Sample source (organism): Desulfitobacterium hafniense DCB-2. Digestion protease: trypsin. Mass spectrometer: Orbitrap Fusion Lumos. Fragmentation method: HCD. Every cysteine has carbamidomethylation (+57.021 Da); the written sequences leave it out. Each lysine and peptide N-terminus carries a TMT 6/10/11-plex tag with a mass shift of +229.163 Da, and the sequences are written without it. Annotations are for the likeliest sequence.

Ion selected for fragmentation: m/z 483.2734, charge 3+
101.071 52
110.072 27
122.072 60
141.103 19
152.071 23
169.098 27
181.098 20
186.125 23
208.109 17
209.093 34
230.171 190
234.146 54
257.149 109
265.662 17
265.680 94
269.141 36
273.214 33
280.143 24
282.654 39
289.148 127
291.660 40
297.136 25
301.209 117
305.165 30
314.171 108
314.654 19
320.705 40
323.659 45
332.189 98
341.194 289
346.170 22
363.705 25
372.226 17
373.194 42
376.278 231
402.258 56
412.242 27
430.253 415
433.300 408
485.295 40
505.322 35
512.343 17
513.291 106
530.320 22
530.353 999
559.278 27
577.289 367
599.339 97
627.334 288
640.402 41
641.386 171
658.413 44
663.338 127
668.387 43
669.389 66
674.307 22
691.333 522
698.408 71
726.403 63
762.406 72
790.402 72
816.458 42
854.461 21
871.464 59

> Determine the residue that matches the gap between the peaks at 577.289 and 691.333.
The step is 114.044; asparagine (N) has residue mass 114.043 and matches it.

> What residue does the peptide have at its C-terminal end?
Lysine, written K.

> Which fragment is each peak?
y1+ at 376.278; y2+ at 433.300; y3+ at 530.353; y3++ at 265.680; y4+ at 658.413; b1+ at 301.209; b2+ at 430.253; b3+ at 577.289; b4+ at 691.333; b5+ at 790.402; y3-H2O+ at 512.343; y4-H2O+ at 640.402; y4-NH3+ at 641.386; b2-H2O+ at 412.242; b3-CH4SO+ at 513.291; b3-H2O+ at 559.278; b4-CH4SO+ at 627.334; b4-NH3+ at 674.307; b5-CH4SO+ at 726.403; b6-CH4SO+ at 854.461; a1+ at 273.214; a2+ at 402.258; a4+ at 663.338; a5+ at 762.406; imm Q at 101.071; whole tag at 230.171

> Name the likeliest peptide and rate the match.
AEM(+15.99)NVQPGK
Posterior probability: 99%

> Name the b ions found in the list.
b1, b2, b3, b4 and b5.